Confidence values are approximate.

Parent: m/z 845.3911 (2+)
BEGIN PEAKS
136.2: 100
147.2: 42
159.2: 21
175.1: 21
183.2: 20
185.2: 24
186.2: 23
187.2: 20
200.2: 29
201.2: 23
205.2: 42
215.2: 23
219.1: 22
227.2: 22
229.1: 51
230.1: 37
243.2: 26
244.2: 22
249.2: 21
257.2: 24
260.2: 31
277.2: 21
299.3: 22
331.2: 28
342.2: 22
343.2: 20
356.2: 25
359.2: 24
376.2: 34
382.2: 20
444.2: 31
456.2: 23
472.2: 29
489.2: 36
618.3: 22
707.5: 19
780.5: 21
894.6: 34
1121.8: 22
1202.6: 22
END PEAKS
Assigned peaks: y1 147.2 | y2 260.2 | y6 780.5 | b2 205.2 | b4 376.2 | b6 618.3 | y2-17 243.2 | b4-17 359.2 | b5-17 or y4-17 472.2 | y4 or b5 489.2 | imm(Y) 136.2
Ranked matches:
* FGGNLEEYYQNDLK (confidence 99%)
Theoretical neutral mass: 1688.7682 Da | Precursor mass error: -0.3 ppm | Intensity explained: 36% | Bonds covered: 6 of 13 | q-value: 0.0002 | Measured neutral mass: 1688.768 Da

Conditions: The origin of the sample is Apis mellifera. Sample conditions: material: hemocytes; extract: cell-surface tryptic shaving peptides. The digestion used trypsin. Acquisition details: instrument Orbitrap Exploris 240, fragmentation HCD. The fragment scans are low resolution (about ±0.5 m/z).